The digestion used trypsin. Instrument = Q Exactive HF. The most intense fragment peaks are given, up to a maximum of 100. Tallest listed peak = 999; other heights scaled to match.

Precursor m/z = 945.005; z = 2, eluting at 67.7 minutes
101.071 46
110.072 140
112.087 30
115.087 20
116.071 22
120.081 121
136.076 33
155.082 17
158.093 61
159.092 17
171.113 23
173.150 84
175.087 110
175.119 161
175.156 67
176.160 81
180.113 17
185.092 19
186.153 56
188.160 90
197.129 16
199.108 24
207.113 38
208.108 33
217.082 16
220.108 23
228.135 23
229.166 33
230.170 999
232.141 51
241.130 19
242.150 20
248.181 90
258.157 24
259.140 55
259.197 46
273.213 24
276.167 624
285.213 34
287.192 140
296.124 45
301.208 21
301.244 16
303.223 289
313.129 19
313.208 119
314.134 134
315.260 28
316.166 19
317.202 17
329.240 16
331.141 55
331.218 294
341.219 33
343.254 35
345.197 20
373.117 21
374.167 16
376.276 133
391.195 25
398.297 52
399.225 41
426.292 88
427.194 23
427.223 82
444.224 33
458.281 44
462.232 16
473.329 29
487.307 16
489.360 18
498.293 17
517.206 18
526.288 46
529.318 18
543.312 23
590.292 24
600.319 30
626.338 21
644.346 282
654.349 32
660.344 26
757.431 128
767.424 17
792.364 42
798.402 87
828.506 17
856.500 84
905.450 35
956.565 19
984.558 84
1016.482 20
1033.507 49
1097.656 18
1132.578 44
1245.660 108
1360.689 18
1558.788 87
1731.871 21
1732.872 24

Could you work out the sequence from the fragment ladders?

Since the precursor at m/z 945.005 has charge 2+, its neutral mass is 1887.995 Da.

y series (read from the C-terminus; start 19.018, water plus a proton):
y1 175.119: +156.101 = R
y2 276.167: +101.048 = T
y3 391.195: +115.028 = D
y4 462.232: +71.037 = A
y5 590.292: +128.060 = Q
y ion 792.364: +202.072 = possibly A + M, or D + S (order not shown)
y ion 905.450: +113.086 = L/I
y ion 1033.507: +128.057 = Q
y ion 1132.578: +99.071 = V
y ion 1245.660: +113.082 = L/I
y ion 1360.689: +115.029 = D
y ion 1558.788: +198.099 = possibly P + T (order not shown)
Last y -> MH+ (whole peptide): 330.21 = T with the terminal +229.16

Start at 1.007 (a proton) and follow the b series from the N-terminus:
b1 331.218: +330.211 = T with the terminal +229.16
b3 529.318: +198.100 = possibly P + T (order not shown)
b4 644.346: +115.028 = D
b5 757.431: +113.085 = L/I
b6 856.500: +99.069 = V
b7 984.558: +128.058 = Q

These singly charged ions give only part of the sequence: [TMT6plex]-T(198.100 Da)DLVQL(202.072 Da)QADTR. L stands for leucine or isoleucine, which have the same mass.

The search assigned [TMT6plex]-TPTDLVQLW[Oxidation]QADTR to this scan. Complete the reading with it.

Gap 198.100 -> PT (198.100)
Gap 202.072 -> W[Oxidation] (202.074)
Its calculated mass is 1887.989 Da, and the precursor gives 1887.995.

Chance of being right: 0.90
Marked peaks: 175.12 y1; 276.17 y2; 391.20 y3; 462.23 y4; 590.29 y5; 792.36 y6; 905.45 y7; 1033.51 y8; 1132.58 y9; 1245.66 y10; 1360.69 y11; 1558.79 y13; 331.22 b1; 529.32 b3; 644.35 b4; 757.43 b5; 856.50 b6; 984.56 b7; 158.09 y1-NH3; 258.16 y2-H2O; 259.14 y2-NH3; 374.17 y3-NH3; 444.22 y4-H2O; 1016.48 y8-NH3; 626.34 b4-H2O; 303.22 a1; 828.51 a6; 956.57 a7; 296.12 internal-PTD-H2O; 314.13 internal-PTD; 341.22 internal-LVQ; 517.21 internal-W[Oxidation]QAD; 526.29 internal-PTDLV; 654.35 internal-PTDLVQ; 101.07 imm Q; 112.09 imm R-NH3; 159.09 imm W; 230.17 intact tag